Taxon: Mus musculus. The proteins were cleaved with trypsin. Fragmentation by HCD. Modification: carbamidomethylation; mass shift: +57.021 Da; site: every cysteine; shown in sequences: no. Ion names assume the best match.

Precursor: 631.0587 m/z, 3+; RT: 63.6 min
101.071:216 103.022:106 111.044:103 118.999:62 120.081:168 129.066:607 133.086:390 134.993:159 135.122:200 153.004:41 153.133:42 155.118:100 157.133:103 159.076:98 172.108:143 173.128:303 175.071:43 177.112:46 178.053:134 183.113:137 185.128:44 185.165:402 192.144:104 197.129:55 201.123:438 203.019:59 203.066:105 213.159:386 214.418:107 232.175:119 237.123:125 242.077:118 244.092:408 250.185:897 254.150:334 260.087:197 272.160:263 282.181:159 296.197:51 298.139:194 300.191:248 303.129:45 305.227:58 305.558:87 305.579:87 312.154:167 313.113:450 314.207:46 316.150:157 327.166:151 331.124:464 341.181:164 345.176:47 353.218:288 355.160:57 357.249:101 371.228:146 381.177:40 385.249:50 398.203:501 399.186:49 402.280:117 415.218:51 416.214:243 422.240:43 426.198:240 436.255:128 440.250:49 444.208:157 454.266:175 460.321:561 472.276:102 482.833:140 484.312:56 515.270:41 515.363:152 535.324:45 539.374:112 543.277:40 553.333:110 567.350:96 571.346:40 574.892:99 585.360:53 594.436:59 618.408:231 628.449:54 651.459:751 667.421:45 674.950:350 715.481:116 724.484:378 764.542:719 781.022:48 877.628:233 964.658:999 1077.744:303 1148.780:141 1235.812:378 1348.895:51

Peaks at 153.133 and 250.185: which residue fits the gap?
Gap 97.052: proline (P), residue mass 97.053.

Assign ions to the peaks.
101.071 = a2, 129.066 = b2, 135.122 = y1-H2O, 153.133 = y1, 157.133 = int AI-CO, 159.076 = int SA, 173.128 = int SI-CO, 175.071 = int DS-CO, 183.113 = int SI-H2O, 185.128 = int AI, 185.165 = int IV-CO, 192.144 = int GK(+6), 201.123 = int SI, 203.066 = int DS, 213.159 = int IV, 232.175 = y2-H2O, 242.077 = int GDS-H2O, 244.092 = b3, 250.185 = y2, 254.150 = int LSA-H2O, 260.087 = int GDS, 272.160 = int LSA, 282.181 = int SIV-H2O, 296.197 = int ISI-H2O, 298.139 = int DSI-H2O, 300.191 = int SIV, 303.129 = a4, 305.227 = int LGK(+6), 313.113 = b4-H2O, 314.207 = int ISI, 316.150 = int DSI, 331.124 = b4, 371.228 = int VLSA, 402.280 = int LGK(+6)P, 415.218 = int DSIV, 416.214 = a5, 426.198 = b5-H2O, 444.208 = b5, 460.321 = y4, 482.833 = y9++, 539.374 = y10++, 543.277 = b6, 574.892 = y11++, 594.436 = y5, 618.408 = y12++, 651.459 = y6, 674.950 = y13++, 715.481 = y14-H2O++, 724.484 = y14++, 764.542 = y7, 781.022 = y15++, 877.628 = y8, 964.658 = y9, 1077.744 = y10, 1148.780 = y11, 1235.812 = y12, 1348.895 = y13

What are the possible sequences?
{"AGDSIVLSAISILGK(+6)PLPK(+6)": "very high"}

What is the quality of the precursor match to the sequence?
A theoretical m/z of 631.0604 puts the error at -2.6 ppm.